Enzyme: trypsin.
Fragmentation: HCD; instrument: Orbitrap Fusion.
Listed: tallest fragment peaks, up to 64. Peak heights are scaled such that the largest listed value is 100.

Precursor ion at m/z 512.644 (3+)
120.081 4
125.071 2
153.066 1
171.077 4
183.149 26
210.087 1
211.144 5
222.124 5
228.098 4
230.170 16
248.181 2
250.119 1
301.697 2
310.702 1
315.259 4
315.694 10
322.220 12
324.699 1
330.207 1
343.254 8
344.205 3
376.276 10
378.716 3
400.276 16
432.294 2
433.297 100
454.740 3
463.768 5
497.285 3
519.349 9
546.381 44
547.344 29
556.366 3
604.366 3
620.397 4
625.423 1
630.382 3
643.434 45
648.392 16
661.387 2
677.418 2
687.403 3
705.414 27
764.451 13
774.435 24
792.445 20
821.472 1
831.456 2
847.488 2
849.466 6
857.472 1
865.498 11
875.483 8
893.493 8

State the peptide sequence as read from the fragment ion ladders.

The precursor ion at m/z 512.644 carries charge 3+, so its neutral mass is 1534.910 Da.

y series from the C-terminal end, starting value H2O + H+ (19.018):
y1 376.276: +357.258 = K(+229.16)
y2 433.297: +57.021 = G
y3 546.381: +113.084 = L/I
y4 643.434: +97.053 = P
MH+ exceeds the last y ion by 892.48, corresponding to a gap (residues unknown)

b series, N-terminal residue first, counted from a proton (1.007):
b1 343.254: +342.247 = L/I with the terminal +229.16
b2 400.276: +57.022 = G
b3 547.344: +147.068 = F
b4 648.392: +101.048 = T
b5 705.414: +57.022 = G
b6 792.445: +87.031 = S
b7 893.493: +101.048 = T

The match is the peptide [+229.1629]-LGFTGSTPIGK[+229.1629]. Its calculated mass is 1534.912 Da. The masses do not tell L from I, so that choice is not read from the ladders.

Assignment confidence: almost certain
Peak identities: 120.081 [immonium F]; 183.149 [internal-PI-28]; 211.144 [internal-PI]; 230.170 [intact tag]; 315.259 [a(1)]; 322.220 [y(4)^2+]; 343.254 [b(1)]; 376.276 [y(1)]; 400.276 [b(2)]; 433.297 [y(2)]; 519.349 [a(3)]; 546.381 [y(3)]; 547.344 [b(3)]; 620.397 [a(4)]; 625.423 [y(4)-18]; 630.382 [b(4)-18]; 643.434 [y(4)]; 648.392 [b(4)]; 677.418 [a(5)]; 687.403 [b(5)-18]; 705.414 [b(5)]; 764.451 [a(6)]; 774.435 [b(6)-18]; 792.445 [b(6)]; 865.498 [a(7)]; 875.483 [b(7)-18]; 893.493 [b(7)]